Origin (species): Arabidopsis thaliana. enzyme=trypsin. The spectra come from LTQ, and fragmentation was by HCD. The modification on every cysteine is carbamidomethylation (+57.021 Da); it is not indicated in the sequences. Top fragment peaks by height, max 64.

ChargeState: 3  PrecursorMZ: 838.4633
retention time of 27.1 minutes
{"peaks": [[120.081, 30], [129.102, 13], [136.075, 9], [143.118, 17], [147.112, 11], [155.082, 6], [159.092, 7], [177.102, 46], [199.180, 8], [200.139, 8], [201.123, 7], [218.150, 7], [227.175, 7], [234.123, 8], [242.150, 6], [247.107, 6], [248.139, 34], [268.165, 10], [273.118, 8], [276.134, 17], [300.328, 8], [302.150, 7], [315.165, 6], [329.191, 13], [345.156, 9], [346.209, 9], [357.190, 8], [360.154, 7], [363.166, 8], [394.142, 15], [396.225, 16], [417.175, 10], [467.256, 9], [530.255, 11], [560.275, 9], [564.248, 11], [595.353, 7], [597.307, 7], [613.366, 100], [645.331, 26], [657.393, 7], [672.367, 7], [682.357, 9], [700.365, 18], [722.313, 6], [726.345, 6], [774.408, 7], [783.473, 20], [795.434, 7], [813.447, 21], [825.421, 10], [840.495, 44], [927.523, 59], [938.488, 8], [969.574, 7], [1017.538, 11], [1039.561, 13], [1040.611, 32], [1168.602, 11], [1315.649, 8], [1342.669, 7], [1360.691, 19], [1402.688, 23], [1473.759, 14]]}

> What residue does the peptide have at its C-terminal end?
Lysine (K)

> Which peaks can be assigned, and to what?
F immonium: 120.081
y1-H2O+: 129.102
a2+: 143.118
y1+: 147.112
GP internal: 155.082
LI-CO internal: 199.180
y2-H2O+: 200.139
y2-NH3+: 201.123
y2+: 218.150
LI internal: 227.175
LQ internal: 242.150
b3+: 268.165
SQG internal: 273.118
GPF internal: 302.150
LSGG internal: 315.165
FSQ-H2O internal: 345.156
y3+: 346.209
PFD internal: 360.154
FSQ internal: 363.166
PGLQ internal: 396.225
GPFD internal: 417.175
b5+: 530.255
y6+: 613.366
a7+: 672.367
b7-H2O+: 682.357
b7+: 700.365
y8+: 783.473
b8-H2O+: 795.434
b8+: 813.447
y9+: 840.495
y10+: 927.523
b10+: 1017.538
y11+: 1040.611
b14-H2O+: 1342.669
b14+: 1360.691
b15+: 1473.759

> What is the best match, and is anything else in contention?
LGPFDGLIGFSQGAILSGGLPGLQAK
Estimated confidence: 0.99

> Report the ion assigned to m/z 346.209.
Identity of m/z 346.209: y3+ - the last 3 residues (QAK), charge 1+.

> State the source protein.
Serine hydrolase domain-containing protein (C24_LOCUS19078, A0A5S9XVT5), residues 97 to 122; it is shared, with other genes numbering 4.

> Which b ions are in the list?
b3, b5, b7, b8, b10, b14 and b15.

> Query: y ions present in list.
y1, y2, y3, y6, y8, y9, y10 and y11.